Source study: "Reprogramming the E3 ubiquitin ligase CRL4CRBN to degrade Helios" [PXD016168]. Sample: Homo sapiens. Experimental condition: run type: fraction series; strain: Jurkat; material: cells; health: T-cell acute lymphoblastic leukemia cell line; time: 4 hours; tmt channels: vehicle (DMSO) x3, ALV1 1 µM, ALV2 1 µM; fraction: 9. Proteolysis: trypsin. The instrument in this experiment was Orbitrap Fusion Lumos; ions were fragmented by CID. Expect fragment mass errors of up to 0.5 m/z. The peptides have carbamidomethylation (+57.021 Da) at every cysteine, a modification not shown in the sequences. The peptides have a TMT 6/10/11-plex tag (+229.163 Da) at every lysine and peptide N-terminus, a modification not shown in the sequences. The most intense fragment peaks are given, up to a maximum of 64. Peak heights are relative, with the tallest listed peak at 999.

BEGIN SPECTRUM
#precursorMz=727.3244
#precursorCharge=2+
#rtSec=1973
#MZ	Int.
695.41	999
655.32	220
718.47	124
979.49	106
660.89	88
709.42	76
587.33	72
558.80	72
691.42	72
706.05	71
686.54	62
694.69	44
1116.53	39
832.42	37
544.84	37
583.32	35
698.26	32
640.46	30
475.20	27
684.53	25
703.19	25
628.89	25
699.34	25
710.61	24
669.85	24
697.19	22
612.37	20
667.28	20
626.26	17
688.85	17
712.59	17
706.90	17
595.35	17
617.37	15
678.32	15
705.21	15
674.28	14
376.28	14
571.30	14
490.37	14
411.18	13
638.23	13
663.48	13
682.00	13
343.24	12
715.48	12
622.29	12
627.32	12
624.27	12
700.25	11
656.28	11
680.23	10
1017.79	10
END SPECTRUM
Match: NCLTNFHGM[Oxidation]D
Conf.: very high, 99%
PTMs: oxidation on M9
Formula: C57[13C]4H93N16[15N]O20S2
Share of listed intensity explained: 16%
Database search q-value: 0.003
Protein: Small ribosomal subunit protein eS1 (RPS3A, P61247)
Position in protein: 95-104
Organism: Homo sapiens
Specificity: one end was not made by the enzyme
Order taken from the database: N1-N5
Annotated peaks:
ion	m/z
y4	475.20
b5	832.42
b6	979.49
b7	1116.53
b7^2	558.80
b8^2	587.33
b9^2	660.89